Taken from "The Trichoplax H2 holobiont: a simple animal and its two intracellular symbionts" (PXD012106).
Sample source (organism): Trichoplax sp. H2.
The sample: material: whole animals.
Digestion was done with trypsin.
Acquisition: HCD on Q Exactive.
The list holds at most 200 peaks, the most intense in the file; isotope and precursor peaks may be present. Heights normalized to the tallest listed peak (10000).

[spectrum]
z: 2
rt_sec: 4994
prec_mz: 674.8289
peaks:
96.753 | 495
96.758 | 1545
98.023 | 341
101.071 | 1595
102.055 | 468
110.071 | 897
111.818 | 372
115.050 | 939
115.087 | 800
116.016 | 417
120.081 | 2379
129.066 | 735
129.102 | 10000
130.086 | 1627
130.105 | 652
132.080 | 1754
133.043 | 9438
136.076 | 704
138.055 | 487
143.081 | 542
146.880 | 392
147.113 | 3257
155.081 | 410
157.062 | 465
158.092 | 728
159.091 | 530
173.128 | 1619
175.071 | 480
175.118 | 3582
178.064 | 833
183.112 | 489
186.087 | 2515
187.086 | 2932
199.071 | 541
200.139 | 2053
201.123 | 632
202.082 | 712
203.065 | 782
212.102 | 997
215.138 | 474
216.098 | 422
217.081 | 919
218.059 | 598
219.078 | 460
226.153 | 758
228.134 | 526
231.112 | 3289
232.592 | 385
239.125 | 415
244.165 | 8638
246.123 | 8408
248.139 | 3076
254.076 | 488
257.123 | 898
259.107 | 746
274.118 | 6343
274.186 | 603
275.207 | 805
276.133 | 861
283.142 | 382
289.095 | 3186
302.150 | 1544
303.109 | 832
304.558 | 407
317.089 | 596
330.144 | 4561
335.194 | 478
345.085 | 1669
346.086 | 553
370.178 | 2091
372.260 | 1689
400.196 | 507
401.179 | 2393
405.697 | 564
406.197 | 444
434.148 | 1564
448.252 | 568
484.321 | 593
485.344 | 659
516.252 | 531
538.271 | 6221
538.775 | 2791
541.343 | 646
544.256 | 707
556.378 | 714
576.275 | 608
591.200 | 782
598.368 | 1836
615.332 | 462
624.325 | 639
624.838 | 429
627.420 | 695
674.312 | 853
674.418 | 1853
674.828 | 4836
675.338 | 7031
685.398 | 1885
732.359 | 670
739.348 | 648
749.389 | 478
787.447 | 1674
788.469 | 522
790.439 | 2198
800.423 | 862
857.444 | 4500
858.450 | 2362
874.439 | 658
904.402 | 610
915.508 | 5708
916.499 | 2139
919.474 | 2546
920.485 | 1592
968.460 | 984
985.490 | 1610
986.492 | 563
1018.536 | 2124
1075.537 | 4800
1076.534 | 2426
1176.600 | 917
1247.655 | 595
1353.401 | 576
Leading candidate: SWC[+57.0215]GAC[+57.0215]AALKPK - confident, 99%
PTMs: carbamidomethylation on C3 and carbamidomethylation on C6 | Theoretical neutral mass: 1347.6428 Da | Error: +0.4 ppm | Protein: Thioredoxin domain-containing protein 12 (TRIADDRAFT_59397, B3S4Y8) | Observed mass: 1347.643 Da
Fragment ions: y1 at 147.113 | y2 at 244.165 | y3 at 372.260 | y4 at 485.344 | y5 at 556.378 | y6 at 627.420 | y7 at 787.447 | y9 at 915.508 | y10 at 1075.537 | y10 2+ at 538.271 | b2 at 274.118 | b3 at 434.148 | y1-H2O at 129.102 | y1-NH3 at 130.086 | y2-H2O at 226.153 | a2 at 246.123 | parent 2+ at 674.828 | internal C[+57.0215]GA at 289.095 | internal AC[+57.0215]A at 303.109 | C(cam) immonium at 133.043 | W immonium at 159.091 | y1-H2O 13C at 130.105 | y10 2+ 13C at 538.775 | y10 13C at 1076.534